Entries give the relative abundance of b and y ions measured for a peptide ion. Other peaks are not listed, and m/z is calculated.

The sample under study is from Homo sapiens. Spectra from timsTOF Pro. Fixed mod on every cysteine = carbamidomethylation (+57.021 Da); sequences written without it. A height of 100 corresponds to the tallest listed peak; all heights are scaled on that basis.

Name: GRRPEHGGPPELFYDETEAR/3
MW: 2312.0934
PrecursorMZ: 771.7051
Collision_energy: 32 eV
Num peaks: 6
596.326 100 b5+
605.289 36 y5+
733.844 66 y12++
854.913 41 b15++
883.379 72 y7+
1030.448 16 y8+

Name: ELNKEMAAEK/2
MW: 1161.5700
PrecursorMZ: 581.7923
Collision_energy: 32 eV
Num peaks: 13
276.155 32 y2+
347.193 64 y3+
418.230 47 y4+
485.272 25 b4+
549.270 27 y5+
614.314 20 b5+
678.313 100 y6+
745.355 25 b6+
806.408 33 y7+
816.392 15 b7+
887.429 26 b8+
920.451 47 y8+
1016.472 6 b9+

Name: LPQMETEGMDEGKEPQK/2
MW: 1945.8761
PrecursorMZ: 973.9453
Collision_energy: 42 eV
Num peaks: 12
339.203 75 b3+
372.224 100 y3+
470.243 34 b4+
501.267 78 y4+
629.362 88 y5+
686.383 70 y6+
700.333 55 b6+
815.426 22 y7+
829.376 67 b7+
930.453 83 y8+
1118.515 17 y10+
1348.605 34 y12+

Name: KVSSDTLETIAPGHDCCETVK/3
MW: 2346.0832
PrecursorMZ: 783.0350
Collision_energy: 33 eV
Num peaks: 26
347.229 59 y3+
430.722 38 b8++
481.245 15 b9++
517.262 59 b5+
524.713 72 y8++
601.750 100 y10++
618.309 14 b6+
636.302 14 y5+
637.269 84 y11++
718.873 68 b14++
731.393 70 b7+
744.334 99 y13++
776.386 72 b15++
796.333 14 y6+
860.436 69 b8+
911.360 51 y7+
915.922 47 y16++
936.417 78 b17++
961.484 18 b9+
1016.951 16 y18++
1051.462 42 b19++
1060.467 50 y19++
1100.996 64 b20++
1110.001 32 y20++
1145.605 15 b11+
1202.493 30 y10+

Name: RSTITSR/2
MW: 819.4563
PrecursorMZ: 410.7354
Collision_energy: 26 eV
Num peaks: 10
244.140 67 b2+
262.151 51 y2+
345.188 50 b3+
363.199 64 y3+
458.272 65 b4+
476.283 35 y4+
559.320 84 b5+
577.330 31 y5+
646.352 87 b6+
664.362 100 y6+

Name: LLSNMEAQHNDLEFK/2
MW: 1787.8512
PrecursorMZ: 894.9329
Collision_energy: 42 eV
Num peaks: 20
227.175 45 b2+
294.181 100 y2+
314.207 75 b3+
423.224 55 y3+
428.250 11 b4+
536.308 79 y4+
559.291 71 b5+
651.335 79 y5+
688.333 52 b6+
759.371 59 b7+
765.378 36 y6+
887.429 42 b8+
902.437 14 y7+
1024.488 26 b9+
1030.495 34 y8+
1101.532 49 y9+
1138.531 24 b10+
1230.575 11 y10+
1253.558 40 b11+
1495.685 34 b13+

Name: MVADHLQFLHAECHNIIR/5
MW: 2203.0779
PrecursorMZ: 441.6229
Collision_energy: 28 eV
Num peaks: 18
231.116 86 b2+
288.203 69 y2+
326.698 100 y5++
334.165 61 b6++
401.287 14 y3+
406.713 53 y6++
506.753 72 y8++
515.330 54 y4+
528.271 55 b9++
575.283 36 y9++
631.825 72 y10++
652.389 84 y5+
812.420 17 y6+
942.450 47 b8+
1012.499 47 y8+
1015.490 60 b17++
1149.558 81 y9+
1409.711 57 y11+

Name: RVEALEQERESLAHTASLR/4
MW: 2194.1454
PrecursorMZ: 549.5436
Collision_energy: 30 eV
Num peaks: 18
256.177 40 b2+
288.203 17 y2+
375.235 35 y3+
385.219 16 b3+
446.272 21 y4+
456.257 29 b4+
478.270 16 y9++
547.320 100 y5+
556.296 5 b9++
569.341 26 b5+
620.818 16 b10++
664.334 21 b11++
684.379 5 y6+
698.383 7 b6+
720.876 34 b12++
756.394 25 b13++
870.455 36 y15++
970.495 12 y17++

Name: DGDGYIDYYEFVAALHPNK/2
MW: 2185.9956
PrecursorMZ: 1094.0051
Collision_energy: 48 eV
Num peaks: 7
495.267 13 y4+
621.251 72 b6+
679.389 14 y6+
736.278 27 b7+
750.426 57 y7+
849.494 100 y8+
1191.448 28 b10+

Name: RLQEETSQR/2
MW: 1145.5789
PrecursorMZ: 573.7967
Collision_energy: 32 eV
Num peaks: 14
270.192 53 b2+
303.178 45 y2+
390.210 49 y3+
398.251 45 b3+
491.257 12 y4+
527.294 71 b4+
620.300 83 y5+
656.336 84 b5+
749.342 100 y6+
757.384 69 b6+
844.416 49 b7+
877.401 48 y7+
972.474 37 b8+
990.485 27 y8+

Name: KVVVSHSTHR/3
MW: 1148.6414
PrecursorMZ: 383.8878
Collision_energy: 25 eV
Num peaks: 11
312.178 27 y2+
362.678 49 y6++
412.212 54 y7++
413.226 20 y3+
461.746 26 y8++
500.258 100 y4+
511.281 17 y9++
637.316 26 y5+
724.349 27 y6+
823.417 13 y7+
922.485 25 y8+

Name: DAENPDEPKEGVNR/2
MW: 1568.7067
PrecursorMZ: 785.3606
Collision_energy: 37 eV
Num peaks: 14
289.162 21 y2+
316.114 100 b3+
430.157 45 b4+
445.252 21 y4+
527.210 38 b5+
574.294 40 y5+
642.237 43 b6+
771.279 97 b7+
799.442 21 y7+
928.485 36 y8+
1043.512 34 y9+
1125.469 36 b10+
1140.564 47 y10+
1254.607 45 y11+

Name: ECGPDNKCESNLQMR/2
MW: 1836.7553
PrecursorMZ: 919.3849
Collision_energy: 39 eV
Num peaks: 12
290.081 95 b2+
306.159 89 y2+
434.218 33 y3+
547.302 100 y4+
559.182 92 b5+
661.345 57 y5+
673.225 62 b6+
748.377 98 y6+
801.320 79 b7+
877.420 16 y7+
1037.450 34 y8+
1165.545 43 y9+